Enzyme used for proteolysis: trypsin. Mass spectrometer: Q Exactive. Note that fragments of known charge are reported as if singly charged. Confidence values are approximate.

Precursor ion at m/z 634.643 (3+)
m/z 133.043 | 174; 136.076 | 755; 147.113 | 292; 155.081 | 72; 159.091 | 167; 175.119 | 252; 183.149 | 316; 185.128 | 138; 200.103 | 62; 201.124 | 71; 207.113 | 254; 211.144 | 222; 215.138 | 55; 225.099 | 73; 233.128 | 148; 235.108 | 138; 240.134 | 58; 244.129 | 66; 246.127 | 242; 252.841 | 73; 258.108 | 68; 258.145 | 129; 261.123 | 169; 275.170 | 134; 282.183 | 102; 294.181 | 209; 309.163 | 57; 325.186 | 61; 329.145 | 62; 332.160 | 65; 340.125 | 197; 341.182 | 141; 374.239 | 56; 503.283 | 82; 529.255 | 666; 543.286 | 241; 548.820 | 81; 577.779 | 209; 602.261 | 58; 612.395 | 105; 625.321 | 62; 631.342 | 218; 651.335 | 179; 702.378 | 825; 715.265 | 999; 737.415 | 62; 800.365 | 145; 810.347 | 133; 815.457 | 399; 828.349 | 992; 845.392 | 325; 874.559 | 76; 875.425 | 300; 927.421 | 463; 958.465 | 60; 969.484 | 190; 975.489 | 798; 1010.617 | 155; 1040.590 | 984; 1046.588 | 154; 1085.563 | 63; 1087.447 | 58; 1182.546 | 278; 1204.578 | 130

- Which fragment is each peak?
  147.11 y1 | 275.17 y2 | 374.24 y3 | 503.28 y4 | 631.34 y5 | 702.38 y6 | 815.46 y7 | 975.49 y8 | 225.10 b2 | 340.13 b3 | 715.27 b6 | 828.35 b7 | 927.42 b8 | 1087.45 b9 | 258.15 y2-NH3 | 958.47 y8-NH3 | 810.35 b7-H2O | 185.13 LA internal | 200.10 AQ internal | 233.13 PY-CO internal | 258.11 QE internal | 261.12 PY internal | 329.15 AQE internal | 133.04 imm C(cam) | 136.08 imm Y

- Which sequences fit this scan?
  HSDPYDLVC[+57.0215]LAQEVQK (confidence 99%)